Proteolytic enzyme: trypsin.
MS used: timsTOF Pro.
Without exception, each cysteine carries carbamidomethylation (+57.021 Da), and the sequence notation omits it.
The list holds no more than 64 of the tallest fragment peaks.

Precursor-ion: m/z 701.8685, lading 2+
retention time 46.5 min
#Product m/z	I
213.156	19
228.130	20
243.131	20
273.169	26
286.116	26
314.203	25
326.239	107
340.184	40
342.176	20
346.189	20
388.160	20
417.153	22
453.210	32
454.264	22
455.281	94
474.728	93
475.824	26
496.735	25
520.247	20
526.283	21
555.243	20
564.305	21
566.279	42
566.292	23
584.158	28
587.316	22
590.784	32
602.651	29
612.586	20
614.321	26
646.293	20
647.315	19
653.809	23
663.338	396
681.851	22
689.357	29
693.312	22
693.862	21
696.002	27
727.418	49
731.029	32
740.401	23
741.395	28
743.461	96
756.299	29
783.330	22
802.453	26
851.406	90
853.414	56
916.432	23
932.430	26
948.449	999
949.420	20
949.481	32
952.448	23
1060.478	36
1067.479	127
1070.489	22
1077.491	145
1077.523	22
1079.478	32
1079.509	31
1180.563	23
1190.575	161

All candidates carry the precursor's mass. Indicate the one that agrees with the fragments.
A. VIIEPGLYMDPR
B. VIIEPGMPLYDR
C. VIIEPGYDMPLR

It's B: VIIEPGMPLYDR. The number of matched b and y ions is 8 for A, 11 for B and 8 for C.

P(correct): 0.99
Annotation: [(948.449, "y8"), (663.338, "y5"), (1190.575, "y10"), (1077.491, "y9"), (326.239, "b3"), (455.281, "b4"), (474.728, "y8++"), (851.406, "y7"), (340.184, "int. IEP"), (740.401, "b7"), (566.292, "y4"), (243.131, "int. IE"), (213.156, "b2")]